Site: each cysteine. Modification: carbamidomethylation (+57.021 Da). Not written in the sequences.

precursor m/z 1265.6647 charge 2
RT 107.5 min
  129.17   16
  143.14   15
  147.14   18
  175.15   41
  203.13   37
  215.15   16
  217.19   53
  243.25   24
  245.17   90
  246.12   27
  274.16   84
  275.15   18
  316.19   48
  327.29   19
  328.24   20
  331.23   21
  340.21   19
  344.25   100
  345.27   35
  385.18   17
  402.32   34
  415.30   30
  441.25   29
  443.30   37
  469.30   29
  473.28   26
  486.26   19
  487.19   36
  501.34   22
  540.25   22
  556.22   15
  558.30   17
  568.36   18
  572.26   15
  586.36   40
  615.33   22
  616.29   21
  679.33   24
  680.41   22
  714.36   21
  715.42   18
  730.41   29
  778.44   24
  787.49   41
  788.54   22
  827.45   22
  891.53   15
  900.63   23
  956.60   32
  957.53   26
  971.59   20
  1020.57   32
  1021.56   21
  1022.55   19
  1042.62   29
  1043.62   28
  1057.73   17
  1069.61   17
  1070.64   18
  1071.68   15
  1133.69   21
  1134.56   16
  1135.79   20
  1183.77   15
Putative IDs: {"ELPFVVGTEVCGTVAAIGNDVAALK": "99%"}
Mods: only the fixed ones
Elemental formula: C112H184N28O36S
Theoretical neutral mass: 2529.3149 Da
Share of listed intensity explained: 28%
Backbone bonds with an ion: 12 of 24
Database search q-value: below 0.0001
Observed mass: 2529.315 Da
Ions assigned: y1 (147.14), y3 (331.23), y4 (402.32), y5 (501.34), y7 (730.41), y8 (787.49), y9 (900.63), y10 (971.59), y11 (1042.62), b3 (340.21), b4 (487.19), b5 (586.36), y1-H2O (129.17), b4-H2O (469.30), b5-H2O (568.36), a2 (215.15), a5 (558.30), a7 (714.36), b2 or y2-NH3 (243.25), y8 isotope (788.54)

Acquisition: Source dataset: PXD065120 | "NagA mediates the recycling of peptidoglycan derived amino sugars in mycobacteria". Sample: Mycolicibacterium smegmatis. Conditions of this sample: material: whole cells; medium: Middlebrook 7H9; time: mid-exponential phase (OD600 0.8); genotype: wild type. The proteins underwent trypsin digestion. Source instrument: Orbitrap Fusion. MS2 resolution: low (0.5 m/z tolerance).